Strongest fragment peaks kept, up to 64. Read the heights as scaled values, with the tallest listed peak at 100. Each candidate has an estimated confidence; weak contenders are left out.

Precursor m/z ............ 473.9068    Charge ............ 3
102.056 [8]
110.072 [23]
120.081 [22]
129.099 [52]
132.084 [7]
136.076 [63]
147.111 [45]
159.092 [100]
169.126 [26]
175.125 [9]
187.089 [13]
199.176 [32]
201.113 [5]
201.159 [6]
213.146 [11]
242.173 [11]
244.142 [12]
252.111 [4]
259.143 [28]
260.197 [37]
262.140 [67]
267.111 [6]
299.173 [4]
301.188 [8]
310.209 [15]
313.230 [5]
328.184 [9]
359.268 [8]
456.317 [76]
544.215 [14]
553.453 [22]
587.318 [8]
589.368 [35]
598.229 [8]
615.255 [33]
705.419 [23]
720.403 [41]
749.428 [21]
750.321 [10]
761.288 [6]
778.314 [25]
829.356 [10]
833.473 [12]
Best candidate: YNHEAYWPVLK
Chance of being right: 99%
Also possible: none
Mods: none; Formula: C69H94N16O17; Calculated monoisotopic mass: 1418.6983 Da; Mass error: +0.2 ppm; Share of listed intensity explained: 48%; Cleavages seen: 7 of 10; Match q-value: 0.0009; Stretches of unproven order: Y1-E4
Peak assignments:
102.056 imm(E)
110.072 imm(H)
136.076 imm(Y)
147.111 y1
159.092 imm(W)
252.111 NH internal
260.197 y2
267.111 HE internal
359.268 y3
456.317 y4
544.215 b4
598.229 b5-17
615.255 b5
750.321 a6
761.288 b6-17
778.314 b6

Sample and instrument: Enzyme: trypsin.